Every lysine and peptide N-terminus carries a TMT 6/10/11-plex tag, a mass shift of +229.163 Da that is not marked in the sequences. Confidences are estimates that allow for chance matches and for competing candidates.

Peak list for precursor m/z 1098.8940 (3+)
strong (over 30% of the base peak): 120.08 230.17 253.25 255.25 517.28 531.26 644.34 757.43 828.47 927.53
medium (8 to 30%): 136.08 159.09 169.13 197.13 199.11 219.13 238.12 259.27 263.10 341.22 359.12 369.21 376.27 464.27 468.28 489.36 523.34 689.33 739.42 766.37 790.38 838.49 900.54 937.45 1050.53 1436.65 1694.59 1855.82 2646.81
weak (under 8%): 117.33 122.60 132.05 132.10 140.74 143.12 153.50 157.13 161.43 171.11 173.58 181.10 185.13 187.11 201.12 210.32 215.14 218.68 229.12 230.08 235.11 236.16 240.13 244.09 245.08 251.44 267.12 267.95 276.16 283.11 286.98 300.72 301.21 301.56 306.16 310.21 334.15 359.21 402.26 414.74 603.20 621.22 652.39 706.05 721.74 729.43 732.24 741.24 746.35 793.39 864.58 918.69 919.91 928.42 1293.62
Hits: {"ATN(+0.98)GDTFLGGEDFDNALLDFLVSEFK": 0.99}
Molecular formula: C144[13C]8H226N30[15N]2O49
Monoisotopic mass: 3293.6386 Da
Share of listed intensity explained: 29%
Cleavages seen: 14 of 25
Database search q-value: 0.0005
Stretches of unproven order: G4-D5, G9-E11, D12-A16, L17-L21
Ion assignments:
b(3) 517.28
cleaved tag 230.17
imm(F) 120.08
y(1) 376.27
b(8) 1050.53
y(4) 739.42
y(2) 523.34
b(7) 937.45
b(16) 1855.82
b(5) 689.33
b(6) 790.38
y(5) 838.49
internal GGED 359.12
b(2) 402.26
b(11) 1293.62
internal GGE 244.09
y(3) 652.39
b(1) 301.21

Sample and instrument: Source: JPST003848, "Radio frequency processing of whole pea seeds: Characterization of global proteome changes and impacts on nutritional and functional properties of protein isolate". The sample was prepared from Lathyrus oleraceus subsp. oleraceus. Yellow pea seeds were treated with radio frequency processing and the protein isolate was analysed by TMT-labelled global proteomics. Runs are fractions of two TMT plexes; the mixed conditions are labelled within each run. Experimental condition: material: seed protein isolate. The proteins were cleaved with trypsin. Data were collected on Q Exactive.